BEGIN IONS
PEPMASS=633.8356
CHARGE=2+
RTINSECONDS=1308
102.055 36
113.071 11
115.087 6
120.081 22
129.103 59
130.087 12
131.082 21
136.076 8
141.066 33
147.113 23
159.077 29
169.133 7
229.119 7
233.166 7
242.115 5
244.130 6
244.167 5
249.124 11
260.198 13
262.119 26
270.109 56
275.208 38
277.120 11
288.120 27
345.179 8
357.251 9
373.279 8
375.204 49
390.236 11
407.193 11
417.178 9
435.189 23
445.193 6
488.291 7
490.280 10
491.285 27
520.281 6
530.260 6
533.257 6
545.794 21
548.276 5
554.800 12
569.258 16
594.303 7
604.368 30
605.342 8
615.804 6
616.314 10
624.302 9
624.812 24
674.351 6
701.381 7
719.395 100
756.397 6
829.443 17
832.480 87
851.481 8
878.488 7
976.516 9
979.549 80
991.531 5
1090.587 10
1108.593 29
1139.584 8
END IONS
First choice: GTEFIDITDKK - near certain
Modifications: none | Calculated mass: 1265.6503 Da | Error: +5.0 ppm | Explained intensity: 74% | Backbone bonds with an ion: 9 of 10 | Protein match: Uncharacterized protein (MMP0477, Q6LZZ6) | Location: 63-73 | Precursor neutral mass: 1265.657 Da
Labelled peaks: 719.395 [y6], 832.480 [y7], 979.549 [y8], 129.103 [y1-18], 270.109 [b3-18], 275.208 [y2], 102.055 [immonium E], 141.066 [b2-18], 604.368 [y5], 1108.593 [y9], 159.077 [b2], 288.120 [b3], 491.285 [y4], 147.113 [y1], 435.189 [b4], 120.081 [immonium F], 131.082 [a2], 545.794 [y9-18^2], 554.800 [y9^2], 130.087 [y1-17], 407.193 [a4], 390.236 [y3], 277.120 [EF internal], 249.124 [EF-28 internal], 1090.587 [y9-18], 490.280 [y8^2], 417.178 [b4-18], 345.179 [TDK internal], 701.381 [y6-18], 229.119 [ID internal], 530.260 [b5-18], 244.130 [DK internal], 445.193 [DITD internal], 520.281 [a5], 548.276 [b5]

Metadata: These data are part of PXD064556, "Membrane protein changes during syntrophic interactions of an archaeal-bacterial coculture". Species listed for the study: Nitratidesulfovibrio vulgaris str. Hildenborough and Methanococcus maripaludis S2. Sample conditions: treatment: monoculture; material: whole cells; medium: CCMA medium, anaerobic, 37 °C; time: stationary phase. Digestion was done with trypsin. MS/MS on Orbitrap Exploris 480, fragmentation by HCD.